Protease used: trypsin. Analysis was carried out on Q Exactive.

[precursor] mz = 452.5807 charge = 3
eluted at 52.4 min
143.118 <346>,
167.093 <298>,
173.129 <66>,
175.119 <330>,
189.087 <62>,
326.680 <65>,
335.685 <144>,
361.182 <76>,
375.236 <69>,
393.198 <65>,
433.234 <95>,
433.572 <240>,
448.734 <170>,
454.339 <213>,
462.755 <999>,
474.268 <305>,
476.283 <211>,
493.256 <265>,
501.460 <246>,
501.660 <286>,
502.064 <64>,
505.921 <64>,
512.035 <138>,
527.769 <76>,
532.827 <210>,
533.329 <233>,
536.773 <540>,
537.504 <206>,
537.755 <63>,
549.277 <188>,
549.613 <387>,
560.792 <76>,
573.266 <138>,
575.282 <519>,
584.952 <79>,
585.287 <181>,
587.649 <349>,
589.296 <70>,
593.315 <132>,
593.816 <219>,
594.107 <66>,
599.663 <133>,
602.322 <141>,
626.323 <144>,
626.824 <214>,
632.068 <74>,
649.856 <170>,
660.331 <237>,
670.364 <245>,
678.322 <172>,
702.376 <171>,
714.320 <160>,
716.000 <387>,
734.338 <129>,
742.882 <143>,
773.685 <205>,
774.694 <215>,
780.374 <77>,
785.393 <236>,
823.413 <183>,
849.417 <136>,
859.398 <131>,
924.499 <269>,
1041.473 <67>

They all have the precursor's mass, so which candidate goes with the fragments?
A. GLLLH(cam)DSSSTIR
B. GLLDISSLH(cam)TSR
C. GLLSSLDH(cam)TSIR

C fits best.

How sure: fairly high, 90%
Fragment annotation:
ion	m/z
a2	143.12
y1	175.12
y5-18^2	326.68
y5^2	335.69
y3	375.24
y6^2	393.20
y11^3	433.57
y4	476.28
y8^2	493.26
y9-18^2	527.77
y9^2	536.77
y10^2	593.32
y11^2	649.86
y5	670.36
y6	785.39